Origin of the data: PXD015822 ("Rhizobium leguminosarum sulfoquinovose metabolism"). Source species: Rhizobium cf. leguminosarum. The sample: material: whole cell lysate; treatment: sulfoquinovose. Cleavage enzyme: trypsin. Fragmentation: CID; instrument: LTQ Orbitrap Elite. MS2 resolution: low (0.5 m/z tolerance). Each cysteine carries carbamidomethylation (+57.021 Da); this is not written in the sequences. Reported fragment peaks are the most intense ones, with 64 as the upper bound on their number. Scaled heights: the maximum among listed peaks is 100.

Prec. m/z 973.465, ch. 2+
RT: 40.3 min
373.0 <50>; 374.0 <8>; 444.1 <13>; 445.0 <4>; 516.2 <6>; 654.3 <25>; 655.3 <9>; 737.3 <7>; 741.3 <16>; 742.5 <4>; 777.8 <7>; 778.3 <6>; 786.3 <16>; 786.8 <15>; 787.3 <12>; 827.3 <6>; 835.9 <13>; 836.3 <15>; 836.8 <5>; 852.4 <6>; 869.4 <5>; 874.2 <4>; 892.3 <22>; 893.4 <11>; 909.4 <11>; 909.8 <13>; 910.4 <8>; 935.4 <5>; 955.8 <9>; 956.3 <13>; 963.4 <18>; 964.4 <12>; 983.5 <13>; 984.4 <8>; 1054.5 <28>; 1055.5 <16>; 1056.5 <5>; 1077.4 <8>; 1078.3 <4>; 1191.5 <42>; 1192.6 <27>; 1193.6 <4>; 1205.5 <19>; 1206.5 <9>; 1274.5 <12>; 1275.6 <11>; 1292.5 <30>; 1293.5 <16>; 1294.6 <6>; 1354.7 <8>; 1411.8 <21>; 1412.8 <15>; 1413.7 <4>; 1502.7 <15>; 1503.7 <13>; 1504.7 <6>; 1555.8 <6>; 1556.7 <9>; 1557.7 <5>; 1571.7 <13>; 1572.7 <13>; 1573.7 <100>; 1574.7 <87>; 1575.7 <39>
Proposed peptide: GAFVCGYHANQSPLAPEK
Confidence in the match: confident
Molecular formula: C86H128N24O26S
Calculated mass: 1944.9152 Da
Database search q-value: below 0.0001
Order taken from the database: G1-A2, F3-V4, P13-L14, P16-K18
Explained peaks: 373.0 y3, 374.0 y3 M+1, 444.1 y4, 445.0 y4 M+1, 654.3 y6, 655.3 y6 M+1, 737.3 b7-18, 741.3 y7, 742.5 y7 M+1, 786.3 y14^2, 835.9 y15^2 or b16^2, 852.4 y8-17, 869.4 y8, 874.2 b8-18, 892.3 b8, 893.4 b8 M+1, 909.4 y16^2, 935.4 a9, 963.4 b9, 983.5 y9, 984.4 y9 M+1, 1054.5 y10, 1055.5 y10 M+1, 1077.4 b10, 1078.3 b10 M+1, 1191.5 y11, 1192.6 y11 M+1, 1205.5 b11, 1206.5 b11 M+1, 1274.5 b12-18, 1275.6 b12-18 M+1, 1292.5 b12, 1293.5 b12 M+1, 1354.7 y12, 1411.8 y13, 1412.8 y13 M+1, 1502.7 b14, 1503.7 b14 M+1, 1555.8 b15-18, 1556.7 b15-17, 1557.7 b15-17 M+1, 1571.7 y14, 1572.7 y14 M+1, 1573.7 b15, 1574.7 b15 M+1